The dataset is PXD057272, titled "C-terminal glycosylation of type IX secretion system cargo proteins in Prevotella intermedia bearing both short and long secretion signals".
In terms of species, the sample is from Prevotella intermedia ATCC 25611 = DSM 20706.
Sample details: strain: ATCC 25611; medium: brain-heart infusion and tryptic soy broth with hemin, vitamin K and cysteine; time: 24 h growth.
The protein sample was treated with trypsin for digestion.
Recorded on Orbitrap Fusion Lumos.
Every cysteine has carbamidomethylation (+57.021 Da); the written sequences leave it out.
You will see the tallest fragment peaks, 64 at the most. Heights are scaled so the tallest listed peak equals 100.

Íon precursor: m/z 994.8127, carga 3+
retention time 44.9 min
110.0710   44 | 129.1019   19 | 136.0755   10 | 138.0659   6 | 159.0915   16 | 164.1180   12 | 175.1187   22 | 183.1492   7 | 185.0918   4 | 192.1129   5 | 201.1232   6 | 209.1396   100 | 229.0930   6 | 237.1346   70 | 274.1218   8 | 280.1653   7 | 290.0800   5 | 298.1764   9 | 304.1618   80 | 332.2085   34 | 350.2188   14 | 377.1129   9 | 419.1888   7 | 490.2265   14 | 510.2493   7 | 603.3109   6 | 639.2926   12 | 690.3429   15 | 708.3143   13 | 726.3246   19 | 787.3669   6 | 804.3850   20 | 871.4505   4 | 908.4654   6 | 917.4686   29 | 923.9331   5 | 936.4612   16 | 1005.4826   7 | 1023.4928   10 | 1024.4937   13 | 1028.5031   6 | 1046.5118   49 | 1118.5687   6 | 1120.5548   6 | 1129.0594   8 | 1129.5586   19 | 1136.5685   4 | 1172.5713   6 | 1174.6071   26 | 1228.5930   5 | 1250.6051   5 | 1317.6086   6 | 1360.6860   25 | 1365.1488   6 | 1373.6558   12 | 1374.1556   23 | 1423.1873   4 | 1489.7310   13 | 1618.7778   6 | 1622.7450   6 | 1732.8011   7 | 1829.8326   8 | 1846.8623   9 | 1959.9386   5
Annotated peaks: y1 at 175.1187, y2 at 304.1618, y3 at 419.1888, y4 at 490.2265, y5 at 603.3109, y6 at 690.3429, y7 at 804.3850, y8 at 917.4686, y9 at 1046.5118, y10 at 1174.6071, y11 at 1360.6860, y12 at 1489.7310, y13 at 1618.7778, y14 at 1732.8011, y15 at 1846.8623, y15^2 at 923.9331, y16 at 1959.9386, y19^2 at 1129.0594, y20^2 at 1172.5713, y23^2 at 1373.6558, y24^2 at 1423.1873, b2 at 237.1346, b3 at 350.2188, b4 at 510.2493, b5 at 639.2926, b6 at 726.3246, b8 at 936.4612, b9 at 1023.4928, b10 at 1136.5685, b14 at 1622.7450, y9-H2O at 1028.5031, y15-NH3 at 1829.8326, y19-NH3^2 at 1120.5548, y21-NH3^2 at 1228.5930, y23-NH3^2 at 1365.1488, b3-H2O at 332.2085, b6-H2O at 708.3143, b9-H2O at 1005.4826, b10-H2O at 1118.5687, a2 at 209.1396, a8 at 908.4654, internal SP at 185.0918, internal IS at 201.1232, internal NN at 229.0930, internal LC at 274.1218, internal SPI-H2O at 280.1653, internal CE at 290.0800, internal SPI at 298.1764, internal CES at 377.1129, immonium H at 110.0710, immonium W at 159.0915, y19^2 iso1 at 1129.5586, y23^2 iso1 at 1374.1556
ID: HVLCESPISLNNEEWKELNSIADER
ID confidence: 99%
Modified residues: only the fixed ones
Chemical formula: C127H200N36O45S
Theoretical neutral mass: 2981.4189 Da
Mass error: -0.9 ppm
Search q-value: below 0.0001
Observed mass: 2981.416 Da